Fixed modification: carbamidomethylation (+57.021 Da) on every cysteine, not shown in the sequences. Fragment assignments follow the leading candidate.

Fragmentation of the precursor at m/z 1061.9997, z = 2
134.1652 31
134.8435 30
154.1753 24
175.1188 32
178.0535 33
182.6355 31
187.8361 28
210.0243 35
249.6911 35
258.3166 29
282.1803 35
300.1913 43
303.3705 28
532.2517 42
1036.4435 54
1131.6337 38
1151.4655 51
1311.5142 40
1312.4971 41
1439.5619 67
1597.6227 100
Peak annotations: y1 = 175.1188 | b3-H2O = 282.1803 | b3 = 300.1913 | y5 = 532.2517 | y10 = 1036.4435 | y11 = 1151.4655 | y12 = 1311.5142 | y13 = 1439.5619 | y15 = 1597.6227
Best match: VLSILSAQCN(deam)GCSTVANGDR, probability 90%
Elemental formula: C84H143N27O33S2
Monoisotopic mass: 2121.9783 Da
Mass error: +3.1 ppm
Explained intensity: 55%
Bond coverage: 8 of 19
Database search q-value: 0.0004
Observed mass: 2121.985 Da
Residues whose order the peaks leave open: V1-S3, S6-A7, G11-V15, A16-D19

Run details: The proteins were cleaved with trypsin. For these measurements the instrument was Q Exactive and fragmentation was done by HCD.